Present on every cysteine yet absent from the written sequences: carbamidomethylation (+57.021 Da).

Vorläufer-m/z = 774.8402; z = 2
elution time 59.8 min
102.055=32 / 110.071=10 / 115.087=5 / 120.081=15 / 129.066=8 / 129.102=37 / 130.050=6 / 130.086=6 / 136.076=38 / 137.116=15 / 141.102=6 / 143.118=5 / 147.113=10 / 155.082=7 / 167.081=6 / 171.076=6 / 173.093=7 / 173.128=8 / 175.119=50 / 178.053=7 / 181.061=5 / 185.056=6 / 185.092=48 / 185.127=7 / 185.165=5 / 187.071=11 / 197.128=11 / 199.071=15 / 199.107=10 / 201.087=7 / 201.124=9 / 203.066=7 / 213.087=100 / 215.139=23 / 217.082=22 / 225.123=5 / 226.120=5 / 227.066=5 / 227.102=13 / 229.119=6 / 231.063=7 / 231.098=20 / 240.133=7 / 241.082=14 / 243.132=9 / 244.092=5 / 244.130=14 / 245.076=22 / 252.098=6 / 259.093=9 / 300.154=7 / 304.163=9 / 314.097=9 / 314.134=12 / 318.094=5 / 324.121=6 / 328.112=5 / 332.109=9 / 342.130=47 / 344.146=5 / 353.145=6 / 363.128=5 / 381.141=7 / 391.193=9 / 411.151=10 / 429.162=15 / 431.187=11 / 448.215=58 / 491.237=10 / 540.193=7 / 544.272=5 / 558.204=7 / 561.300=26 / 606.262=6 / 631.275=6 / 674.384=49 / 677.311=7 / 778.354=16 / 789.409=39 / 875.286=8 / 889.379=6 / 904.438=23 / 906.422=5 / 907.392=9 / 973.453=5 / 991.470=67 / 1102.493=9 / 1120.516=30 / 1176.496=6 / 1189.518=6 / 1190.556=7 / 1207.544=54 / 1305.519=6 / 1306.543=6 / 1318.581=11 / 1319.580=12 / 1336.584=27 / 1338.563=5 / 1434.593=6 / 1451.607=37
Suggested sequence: PDESESDDLIGSER
Reliability: very high
Other contenders: n/a
PTMs: none
Formula: C61H97N17O30
Theoretical neutral mass: 1547.6587 Da
Explained intensity: 65%
Backbone bonds with an ion: 13 of 13
Protein's organism: Homo sapiens
Observed mass: 1547.666 Da
Fragment matches:
b_2: 213.087
y_9: 991.470
y_4: 448.215
y_11: 1207.544
y_1: 175.119
y_6: 674.384
a_2: 185.092
b_3: 342.130
y_7: 789.409
y_13: 1451.607
E immonium: 102.055
y_10: 1120.516
y_12: 1336.584
y_5: 561.300
y_8: 904.438
DE internal: 245.076
ES internal: 217.082
b_4: 429.162
ES-H2O internal: 199.071
y_12-H2O isotope: 1319.580
a_3: 314.134
y_12-H2O: 1318.581
y_4-NH3: 431.187
b_4-H2O: 411.151
DL-CO internal: 201.124
y_10-H2O: 1102.493
y_2: 304.163
DES internal: 332.109
y_3: 391.193
DES-H2O internal: 314.097
b_8: 875.286
SD internal: 203.066
b_5: 558.204
b_5-H2O: 540.193
DD internal: 231.063
y_13-NH3: 1434.593
b_3-H2O: 324.121
DL internal: 229.119
SD-H2O internal: 185.056
DE-H2O internal: 227.066
SDD internal: 318.094
y_9-H2O: 973.453
DDL internal: 344.146
y_5-NH3: 544.272

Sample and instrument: This sample is of Homo sapiens origin. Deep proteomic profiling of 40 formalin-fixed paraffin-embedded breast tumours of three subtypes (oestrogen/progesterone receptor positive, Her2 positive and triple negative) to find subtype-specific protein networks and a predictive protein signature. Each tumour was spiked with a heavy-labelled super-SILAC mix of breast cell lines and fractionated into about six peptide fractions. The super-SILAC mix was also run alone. Experimental condition: material: breast tumour tissue (FFPE) spiked with super-SILAC mix. Fragmentation: HCD.